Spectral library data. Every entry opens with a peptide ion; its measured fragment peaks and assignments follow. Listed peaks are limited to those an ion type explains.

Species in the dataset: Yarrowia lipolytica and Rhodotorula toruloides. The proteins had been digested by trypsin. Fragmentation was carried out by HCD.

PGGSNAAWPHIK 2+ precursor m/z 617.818
Mz:110.070 | y:6 | label:Imm-H
Mz:127.086 | y:4 | label:a2
Mz:129.101 | y:5 | label:y1-H2O
Mz:130.085 | y:4 | label:y1-NH3
Mz:147.112 | y:11 | label:y1
Mz:155.080 | y:17 | label:b2
Mz:207.123 | y:4 | label:int. PH-CO
Mz:212.102 | y:11 | label:b3
Mz:235.117 | y:18 | label:int. PH
Mz:251.148 | y:4 | label:int. HI
Mz:260.196 | y:15 | label:y2
Mz:271.139 | y:5 | label:a4
Mz:281.124 | y:6 | label:b4-H2O
Mz:299.134 | y:15 | label:b4
Mz:348.202 | y:6 | label:int. PHI
Mz:395.165 | y:4 | label:b5-H2O
Mz:396.150 | y:14 | label:b5-NH3
Mz:397.255 | y:15 | label:y3
Mz:413.177 | y:10 | label:b5
Mz:456.219 | y:4 | label:a6
Mz:467.189 | y:15 | label:b6-NH3
Mz:484.216 | y:14 | label:b6
Mz:488.225 | y:58 | label:b10(2+)
Mz:494.308 | y:100 | label:y4
Mz:527.257 | y:4 | label:a7
Mz:538.226 | y:12 | label:b7-NH3
Mz:540.783 | y:7 | label:y10(2+)
Mz:544.767 | y:16 | label:b11(2+)
Mz:555.252 | y:17 | label:b7
Mz:569.295 | y:6 | label:y11(2+)
Mz:608.815 | y:20 | label:precursor-H2O(2+)
Mz:680.388 | y:27 | label:y5
Mz:713.336 | y:13 | label:a8
Mz:723.320 | y:5 | label:b8-H2O
Mz:724.304 | y:9 | label:b8-NH3
Mz:741.332 | y:29 | label:b8
Mz:751.426 | y:39 | label:y6
Mz:822.464 | y:26 | label:y7
Mz:838.385 | y:8 | label:b9
Mz:936.504 | y:16 | label:y8
Mz:975.444 | y:23 | label:b10
Mz:1023.538 | y:11 | label:y9
Mz:1080.559 | y:25 | label:y10
Mz:1088.532 | y:8 | label:b11
Mz:1137.581 | y:51 | label:y11
Confidence: 99%

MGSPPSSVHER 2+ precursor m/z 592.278
Mz:157.096 | y:2 | label:int. SP-CO
Mz:175.119 | y:3 | label:y1
Mz:185.090 | y:2 | label:int. SP
Mz:189.068 | y:4 | label:b2
Mz:258.090 | y:2 | label:b3-H2O
Mz:276.100 | y:7 | label:b3
Mz:304.160 | y:2 | label:y2
Mz:373.153 | y:2 | label:b4
Mz:406.205 | y:15 | label:y7(2+)
Mz:441.220 | y:3 | label:y3
Mz:445.731 | y:2 | label:y8-H2O(2+)
Mz:446.223 | y:4 | label:y8-NH3(2+)
Mz:454.731 | y:100 | label:y8(2+)
Mz:489.242 | y:15 | label:y9-H2O(2+)
Mz:498.248 | y:8 | label:y9(2+)
Mz:583.278 | y:4 | label:precursor-H2O(2+)
Mz:627.317 | y:4 | label:y5
Mz:714.347 | y:5 | label:y6
Mz:811.404 | y:34 | label:y7
Mz:880.399 | y:2 | label:b9
Mz:908.455 | y:16 | label:y8
Mz:995.496 | y:2 | label:y9
Mz:1052.507 | y:8 | label:y10
Confidence: 99%

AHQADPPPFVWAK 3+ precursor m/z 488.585
Mz:110.070 | y:2 | label:Imm-H
Mz:120.080 | y:2 | label:Imm-F
Mz:129.101 | y:2 | label:y1-H2O
Mz:147.111 | y:4 | label:y1
Mz:159.090 | y:2 | label:Imm-W
Mz:209.102 | y:11 | label:b2
Mz:217.132 | y:1 | label:int. PF-CO
Mz:218.148 | y:3 | label:y2
Mz:245.127 | y:6 | label:int. PF
Mz:262.115 | y:4 | label:b5(2+)
Mz:310.642 | y:18 | label:b6(2+)
Mz:315.128 | y:3 | label:int. QAD
Mz:337.161 | y:8 | label:b3
Mz:344.195 | y:9 | label:int. PFV
Mz:359.168 | y:11 | label:b7(2+)
Mz:374.212 | y:4 | label:y6(2+)
Mz:404.228 | y:14 | label:y3
Mz:407.696 | y:2 | label:b8(2+)
Mz:408.198 | y:6 | label:b4
Mz:422.738 | y:21 | label:y7(2+)
Mz:441.250 | y:2 | label:int. PPFV
Mz:452.189 | y:2 | label:int. HQAD
Mz:471.264 | y:11 | label:y8(2+)
Mz:503.297 | y:9 | label:y4
Mz:505.214 | y:21 | label:b5-H2O
Mz:523.224 | y:63 | label:b5
Mz:530.273 | y:5 | label:int. PFVW
Mz:592.285 | y:2 | label:a6
Mz:601.310 | y:8 | label:int. PFVWA
Mz:602.267 | y:2 | label:b6-H2O
Mz:603.249 | y:3 | label:b6-NH3
Mz:620.277 | y:48 | label:b6
Mz:650.365 | y:12 | label:y5
Mz:698.364 | y:2 | label:int. PPFVWA
Mz:747.418 | y:100 | label:y6
Mz:844.470 | y:24 | label:y7
Mz:941.515 | y:2 | label:y8
Confidence: 99%